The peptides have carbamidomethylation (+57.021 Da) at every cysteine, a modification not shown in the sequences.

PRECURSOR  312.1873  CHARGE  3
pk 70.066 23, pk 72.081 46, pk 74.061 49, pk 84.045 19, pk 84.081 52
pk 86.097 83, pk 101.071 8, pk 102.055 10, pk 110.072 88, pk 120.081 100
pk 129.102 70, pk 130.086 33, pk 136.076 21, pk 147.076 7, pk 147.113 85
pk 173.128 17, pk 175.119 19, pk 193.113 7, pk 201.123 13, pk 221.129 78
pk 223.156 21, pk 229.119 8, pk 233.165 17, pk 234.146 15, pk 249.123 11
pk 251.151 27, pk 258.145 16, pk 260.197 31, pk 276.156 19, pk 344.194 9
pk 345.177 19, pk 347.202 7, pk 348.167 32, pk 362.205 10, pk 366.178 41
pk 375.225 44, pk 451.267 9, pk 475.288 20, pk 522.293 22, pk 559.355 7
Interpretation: HILSVHTK
Est. probability: 45%
Alternatives: HIISVHTK 45%
Measured neutral mass: 933.540 Da
Peak annotations for the leading candidate:
72.08 → V immonium
74.06 → y1^2
84.08 → K-NH3 immonium
86.10 → L/I immonium
110.07 → H immonium
129.10 → y1-H2O
130.09 → y1-NH3
147.11 → y1
193.11 → y3^2
223.16 → a2
251.15 → b2
344.19 → b6^2
451.27 → b4

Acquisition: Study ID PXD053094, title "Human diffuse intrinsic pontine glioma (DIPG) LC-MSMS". Sample: Homo sapiens. Recorded for this sample: material: anti-Flag immunoprecipitate from whole-cell lysate; extract: Flag affinity pull-down, SDS-PAGE gel bands. Protease for the digest: trypsin. These are HCD spectra acquired on Q Exactive HF.